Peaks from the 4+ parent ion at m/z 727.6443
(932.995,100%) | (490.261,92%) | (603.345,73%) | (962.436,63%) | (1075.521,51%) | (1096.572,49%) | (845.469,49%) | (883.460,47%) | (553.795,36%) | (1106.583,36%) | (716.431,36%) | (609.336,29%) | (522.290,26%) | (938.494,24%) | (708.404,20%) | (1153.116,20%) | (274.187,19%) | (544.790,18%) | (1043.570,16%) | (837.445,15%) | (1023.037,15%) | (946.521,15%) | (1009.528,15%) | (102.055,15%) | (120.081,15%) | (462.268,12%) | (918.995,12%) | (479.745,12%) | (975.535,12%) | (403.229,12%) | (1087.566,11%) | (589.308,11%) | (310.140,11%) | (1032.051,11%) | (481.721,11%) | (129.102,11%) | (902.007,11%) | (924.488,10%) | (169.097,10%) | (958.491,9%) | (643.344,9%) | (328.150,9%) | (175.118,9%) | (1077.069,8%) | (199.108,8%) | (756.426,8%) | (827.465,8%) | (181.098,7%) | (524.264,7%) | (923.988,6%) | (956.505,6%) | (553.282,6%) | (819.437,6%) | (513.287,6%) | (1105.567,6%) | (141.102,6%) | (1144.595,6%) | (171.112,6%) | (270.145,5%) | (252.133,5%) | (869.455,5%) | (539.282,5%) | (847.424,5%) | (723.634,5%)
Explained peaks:
ion	m/z
immonium E	102.055
immonium F	120.081
int. PT-CO	171.112
y1	175.118
int. PT-H2O	181.098
int. PT	199.108
y2	274.187
int. PTE-H2O	310.140
int. PTE	328.150
y3	403.229
b9++	479.745
y4	490.261
y9-H2O++	513.287
y9++	522.290
b10++	553.282
b15+++	589.308
y5	603.345
b6	643.344
y6	716.431
b7	756.426
y7-H2O	827.465
y7	845.469
b15++	883.460
y15++	902.007
b16-H2O++	923.988
b16-NH3++	924.488
b16++	932.995
y8	946.521
b9	958.491
y16++	975.535
b18-H2O++	1023.037
b18++	1032.051
y9	1043.570
b19-H2O++	1087.566
b19++	1096.572
b10	1105.567
b20-NH3++	1144.595
b20++	1153.116
Proposed sequence: KAKDAELSDFIYRVEVPTELISEVR, probability 0.99
Chemical formula: C130H211N33O42
Precursor error: +3.1 ppm
Share of listed intensity explained: 65%
Source protein: Transcription termination/antitermination protein NusG (nusG, B2UQY7)
Location: 31-55
Measured neutral mass: 2906.548 Da
Residues the ladder does not order: K1-E6, S8-D9, I11-E15

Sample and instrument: Taxon: Akkermansia muciniphila ATCC BAA-835. Conditions of this sample: strain: MucT (ATCC BAA-835); material: cells; medium: basal medium; treatment: vehicle control; time: 21 h. Digested with trypsin. Peptides were fragmented with HCD and the spectra were recorded on Orbitrap Exploris 480.